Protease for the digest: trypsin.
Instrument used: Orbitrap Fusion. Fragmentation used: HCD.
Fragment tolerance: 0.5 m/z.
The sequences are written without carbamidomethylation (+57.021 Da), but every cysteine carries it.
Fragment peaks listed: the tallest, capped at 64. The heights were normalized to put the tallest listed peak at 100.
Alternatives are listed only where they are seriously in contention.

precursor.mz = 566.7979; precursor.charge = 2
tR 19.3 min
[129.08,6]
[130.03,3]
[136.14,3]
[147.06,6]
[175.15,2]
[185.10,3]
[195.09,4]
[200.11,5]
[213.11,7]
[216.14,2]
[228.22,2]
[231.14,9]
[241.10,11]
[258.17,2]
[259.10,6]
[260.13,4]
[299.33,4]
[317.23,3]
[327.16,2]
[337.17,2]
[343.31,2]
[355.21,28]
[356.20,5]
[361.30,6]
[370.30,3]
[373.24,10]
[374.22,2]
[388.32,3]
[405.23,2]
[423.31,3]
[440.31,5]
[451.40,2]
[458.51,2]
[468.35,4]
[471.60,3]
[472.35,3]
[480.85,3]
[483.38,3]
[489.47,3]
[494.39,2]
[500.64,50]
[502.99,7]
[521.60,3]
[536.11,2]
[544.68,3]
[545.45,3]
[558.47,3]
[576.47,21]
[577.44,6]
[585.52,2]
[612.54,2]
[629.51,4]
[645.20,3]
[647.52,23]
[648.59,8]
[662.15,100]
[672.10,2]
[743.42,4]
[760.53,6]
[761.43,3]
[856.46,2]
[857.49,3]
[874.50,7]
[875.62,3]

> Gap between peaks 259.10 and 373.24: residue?
Between the peaks lies a gap of 114.14, matching asparagine (N), for which the residue mass is 114.04.

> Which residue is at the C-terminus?
K = lysine.

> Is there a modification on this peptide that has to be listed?
No, there is none to report.

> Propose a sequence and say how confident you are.
EENLASQTLK
Chance of being right: 99%

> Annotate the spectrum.
147.06 [y1+] | 231.14 [a2+] | 241.10 [b2-H2O+] | 259.10 [b2+] | 343.31 [y3-H2O+] | 355.21 [b3-H2O+] | 361.30 [y3+] | 373.24 [b3+] | 374.22 [b3+ isotope] | 468.35 [b4-H2O+] | 472.35 [y4-NH3+] | 489.47 [y4+] | 576.47 [y5+] | 577.44 [y5+ isotope] | 647.52 [y6+] | 648.59 [y6+ isotope] | 760.53 [y7+] | 761.43 [y7+ isotope] | 857.49 [y8-NH3+] | 874.50 [y8+] | 875.62 [y8+ isotope]

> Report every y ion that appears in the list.
y1, y3, y4, y5, y6, y7 and y8.